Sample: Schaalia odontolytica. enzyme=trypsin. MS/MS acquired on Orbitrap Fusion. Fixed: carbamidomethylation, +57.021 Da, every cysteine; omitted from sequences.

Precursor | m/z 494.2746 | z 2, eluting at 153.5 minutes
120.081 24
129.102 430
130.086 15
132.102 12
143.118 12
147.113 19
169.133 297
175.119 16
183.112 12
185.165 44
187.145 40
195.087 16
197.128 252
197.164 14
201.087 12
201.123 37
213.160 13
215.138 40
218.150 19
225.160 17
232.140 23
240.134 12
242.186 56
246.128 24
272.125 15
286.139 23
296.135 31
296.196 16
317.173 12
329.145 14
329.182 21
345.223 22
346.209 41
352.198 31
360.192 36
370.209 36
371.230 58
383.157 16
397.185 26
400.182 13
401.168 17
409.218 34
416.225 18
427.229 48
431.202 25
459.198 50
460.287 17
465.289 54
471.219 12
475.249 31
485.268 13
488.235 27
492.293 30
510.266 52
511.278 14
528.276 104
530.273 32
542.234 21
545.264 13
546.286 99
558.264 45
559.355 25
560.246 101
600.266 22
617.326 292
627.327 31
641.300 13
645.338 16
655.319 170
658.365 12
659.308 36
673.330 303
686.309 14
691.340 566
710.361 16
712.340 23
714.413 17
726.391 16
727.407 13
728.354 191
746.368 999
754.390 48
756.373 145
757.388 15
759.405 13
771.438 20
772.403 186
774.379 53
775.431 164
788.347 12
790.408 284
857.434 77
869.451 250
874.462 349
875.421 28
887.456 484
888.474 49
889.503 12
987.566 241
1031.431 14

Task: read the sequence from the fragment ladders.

The neutral mass of the precursor (m/z 494.2746, 2+) is 986.535 Da.

y series from the C-terminal end, starting value H2O + H+ (19.018):
y1 147.113: +128.095 = K
y2 218.150: +71.037 = A
y3 346.209: +128.059 = Q
y4 475.249: +129.040 = E
y5 546.286: +71.037 = A
y6 617.326: +71.040 = A
y7 746.368: +129.042 = E
y8 874.462: +128.094 = K
From the final y ion to the whole peptide (MH+): 113.08 = L/I

b ladder, read from the N-terminal end, beginning with a proton (1.007):
b2 242.186: +241.179 = a gap consistent with K + L/I
b3 371.230: +129.044 = E

Matched peptide: LKEAAEQAK. Calculated mass: 986.540 Da. These steps cannot tell L from I.

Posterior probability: 0.90
Labelled peaks:
147.113  y1
218.150  y2
346.209  y3
475.249  y4
546.286  y5
617.326  y6
746.368  y7
874.462  y8
242.186  b2
371.230  b3
129.102  y1-H2O
130.086  y1-NH3
201.123  y2-NH3
329.182  y3-NH3
528.276  y5-H2O
728.354  y7-H2O
857.434  y8-NH3
225.160  b2-NH3
485.268  precursor-H2O++
272.125  EAA internal
329.145  AEQ internal
400.182  AAEQ internal
401.168  EAAE internal